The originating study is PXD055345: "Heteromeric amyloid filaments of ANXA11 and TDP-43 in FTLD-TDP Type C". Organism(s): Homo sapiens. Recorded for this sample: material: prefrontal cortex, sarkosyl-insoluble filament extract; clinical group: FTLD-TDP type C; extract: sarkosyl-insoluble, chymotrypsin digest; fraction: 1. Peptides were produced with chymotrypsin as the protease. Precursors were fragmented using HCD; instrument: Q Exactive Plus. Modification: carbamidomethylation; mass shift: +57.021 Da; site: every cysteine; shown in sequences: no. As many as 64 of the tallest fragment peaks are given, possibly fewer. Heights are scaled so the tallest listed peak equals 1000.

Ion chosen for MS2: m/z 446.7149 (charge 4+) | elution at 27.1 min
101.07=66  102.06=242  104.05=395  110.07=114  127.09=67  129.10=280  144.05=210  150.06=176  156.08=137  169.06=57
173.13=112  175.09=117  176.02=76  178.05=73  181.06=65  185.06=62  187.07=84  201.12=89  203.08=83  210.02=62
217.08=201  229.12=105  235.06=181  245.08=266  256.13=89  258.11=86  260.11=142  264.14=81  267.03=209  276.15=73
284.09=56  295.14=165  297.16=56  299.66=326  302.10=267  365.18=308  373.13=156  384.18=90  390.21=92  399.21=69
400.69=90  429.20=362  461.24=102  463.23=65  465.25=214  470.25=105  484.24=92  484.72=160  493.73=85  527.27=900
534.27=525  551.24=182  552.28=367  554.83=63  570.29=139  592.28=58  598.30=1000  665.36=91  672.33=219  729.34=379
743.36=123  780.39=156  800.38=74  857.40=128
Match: EGKPASLDEGAMAGARSH - secure
Mods: none
Precursor mass error: -0.8 ppm
Share of listed intensity explained: 69%
Backbone bonds with an ion: 12 of 17
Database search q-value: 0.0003
Source protein: IQ motif and SEC7 domain-containing protein 2 (IQSEC2, Q5JU85)
Location: 407-424
Organism: Homo sapiens
Neutral mass: 1782.830 Da
Specificity: one end was not made by the enzyme
Annotated peaks:
101.07=66[?]  102.06=242[a1]  104.05=395[imm(M)]  110.07=114[imm(H)]  127.09=67[?]  129.10=280[?]  144.05=210[?]  150.06=176[?]  156.08=137[y1]  169.06=57[b2-H2O]
173.13=112[SL-CO internal]  175.09=117[AM-CO internal]  176.02=76[?]  178.05=73[?]  181.06=65[?]  185.06=62[?]  187.07=84[b2]  201.12=89[SL internal]  203.08=83[AM internal]  210.02=62[?]
217.08=201[DE-CO internal]  229.12=105[LD internal]  235.06=181[?]  245.08=266[DE internal]  256.13=89[PAS internal]  258.11=86[EGA internal]  260.11=142[GAM internal]  264.14=81[y5++]  267.03=209[?]  276.15=73[?]
284.09=56[DEG-H2O internal]  295.14=165[?]  297.16=56[b3-H2O]  299.66=326[y6++]  302.10=267[DEG internal]  365.18=308[y7++]  373.13=156[DEGA internal]  384.18=90[?]  390.21=92[?]  399.21=69[y3]
400.69=90[y8++]  429.20=362[y9++]  461.24=102[?]  463.23=65[?]  465.25=214[b5-H2O]  470.25=105[y4]  484.24=92[PASLD internal]  484.72=160[y10-H2O++]  493.73=85[y10++]  527.27=900[y5]
534.27=525[?]  551.24=182[y11++]  552.28=367[?]  554.83=63[?]  570.29=139[b6]  592.28=58[?]  598.30=1000[y6]  665.36=91[b7-H2O]  672.33=219[?]  729.34=379[y7]
743.36=123[?]  780.39=156[b8-H2O]  800.38=74[y8]  857.40=128[y9]